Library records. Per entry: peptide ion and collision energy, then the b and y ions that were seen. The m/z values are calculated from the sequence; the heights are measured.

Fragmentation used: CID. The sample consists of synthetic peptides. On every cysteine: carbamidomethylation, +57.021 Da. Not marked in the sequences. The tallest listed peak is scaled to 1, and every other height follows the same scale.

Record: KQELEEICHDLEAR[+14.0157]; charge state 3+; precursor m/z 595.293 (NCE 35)
189.135/0.130 = y(1)
195.111/0.040 = y(3) 2+
251.653/0.050 = y(4) 2+
257.161/0.020 = b(2)
260.172/0.120 = y(2)
309.166/0.040 = y(5) 2+
314.669/0.040 = b(5) 2+
377.696/0.210 = y(6) 2+
379.190/0.040 = b(6) 2+
386.203/0.040 = b(3)
389.214/0.290 = y(3)
457.711/0.230 = y(7) 2+
499.287/0.360 = b(4)
502.298/0.300 = y(4)
514.253/0.390 = y(8) 2+
515.747/0.060 = b(8) 2+
578.774/0.970 = y(9) 2+
584.277/0.280 = b(9) 2+
617.325/0.270 = y(5)
628.330/0.050 = b(5)
641.790/0.110 = b(10) 2+
643.296/0.300 = y(10) 2+
698.332/0.080 = b(11) 2+
699.838/0.230 = y(11) 2+
754.384/0.330 = y(6)
757.373/0.280 = b(6)
762.854/0.190 = b(12) 2+
764.359/0.560 = y(12) 2+
798.372/0.070 = b(13) 2+
828.388/1.000 = y(13) 2+
870.457/0.290 = b(7)
914.415/0.280 = y(7)
1027.499/0.030 = y(8)
1030.487/0.080 = b(8)
1285.584/0.010 = y(10)

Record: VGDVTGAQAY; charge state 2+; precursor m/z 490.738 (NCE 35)
157.097/0.010 = b(2)
182.081/0.390 = y(1)
253.118/0.320 = y(2)
272.124/0.060 = b(3)
371.193/0.400 = b(4)
381.177/0.320 = y(3)
452.214/0.110 = y(4)
472.240/0.290 = b(5)
509.235/0.360 = y(5)
529.262/0.080 = b(6)
600.299/0.420 = b(7)
610.283/0.630 = y(6)
709.352/0.050 = y(7)
728.357/0.520 = b(8)
799.394/1.000 = b(9)

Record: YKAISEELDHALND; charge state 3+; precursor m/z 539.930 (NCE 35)
248.088/0.150 = y(2)
285.138/0.030 = y(5) 2+
346.684/0.020 = b(6) 2+
411.206/0.050 = b(7) 2+
467.748/0.060 = b(8) 2+
476.287/0.030 = b(4)
525.261/0.020 = b(9) 2+
528.236/0.080 = y(9) 2+
563.319/0.030 = b(5)
593.791/0.030 = b(10) 2+
629.309/0.090 = b(11) 2+
684.295/0.020 = y(6)
685.851/1.000 = b(12) 2+
692.361/0.020 = b(6)
742.873/0.420 = b(13) 2+
821.404/0.010 = b(7)

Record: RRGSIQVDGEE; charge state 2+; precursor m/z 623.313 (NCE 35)
313.210/0.010 = b(2)
349.706/0.030 = b(6) 2+
399.241/0.020 = b(7) 2+
449.151/0.010 = y(4)
457.263/1.000 = b(4)
485.265/0.020 = b(9) 2+
545.262/0.020 = y(10) 2+
549.786/0.160 = b(10) 2+